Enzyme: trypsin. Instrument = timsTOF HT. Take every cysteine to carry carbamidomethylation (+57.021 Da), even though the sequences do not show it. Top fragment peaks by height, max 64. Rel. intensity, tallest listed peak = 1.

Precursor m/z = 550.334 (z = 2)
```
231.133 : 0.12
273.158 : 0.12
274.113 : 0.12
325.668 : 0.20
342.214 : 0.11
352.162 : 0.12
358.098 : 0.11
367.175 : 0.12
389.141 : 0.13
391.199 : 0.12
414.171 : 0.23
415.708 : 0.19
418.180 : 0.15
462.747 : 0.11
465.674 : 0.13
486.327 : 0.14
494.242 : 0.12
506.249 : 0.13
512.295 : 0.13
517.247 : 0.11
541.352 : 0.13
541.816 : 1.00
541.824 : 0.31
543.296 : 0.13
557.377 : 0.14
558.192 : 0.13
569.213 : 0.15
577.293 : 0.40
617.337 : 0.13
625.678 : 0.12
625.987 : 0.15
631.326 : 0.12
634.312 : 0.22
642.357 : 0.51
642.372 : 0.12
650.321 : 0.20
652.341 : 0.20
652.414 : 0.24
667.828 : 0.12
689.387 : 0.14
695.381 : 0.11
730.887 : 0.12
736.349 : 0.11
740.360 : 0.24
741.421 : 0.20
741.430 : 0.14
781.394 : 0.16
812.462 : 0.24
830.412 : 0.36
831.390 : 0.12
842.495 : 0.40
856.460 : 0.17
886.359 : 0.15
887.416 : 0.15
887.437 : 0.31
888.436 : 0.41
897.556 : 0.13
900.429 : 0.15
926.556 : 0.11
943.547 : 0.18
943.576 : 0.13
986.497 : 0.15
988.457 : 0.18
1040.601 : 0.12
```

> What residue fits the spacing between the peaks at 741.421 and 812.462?
Difference 71.041, in line with alanine (A) (residue mass 71.037).

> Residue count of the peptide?
10 residues.

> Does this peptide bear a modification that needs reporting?
None to report.

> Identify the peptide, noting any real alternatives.
RGSIEVVALR
Confidence: 0.95
Also possible: none found

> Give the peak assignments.
342.21 is y_3-NH3; 541.82 is parent-NH3++; 543.30 is b_5; 557.38 is y_5; 642.36 is b_6; 741.42 is b_7; 812.46 is b_8; 943.55 is y_9

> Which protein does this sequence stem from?
Vitamin B12 import ATP-binding protein BtuD (NEF87_001750, A0ABY6HPL8), residues 19 to 28.

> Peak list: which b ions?
b5, b6, b7 and b8.

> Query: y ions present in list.
y5 and y9.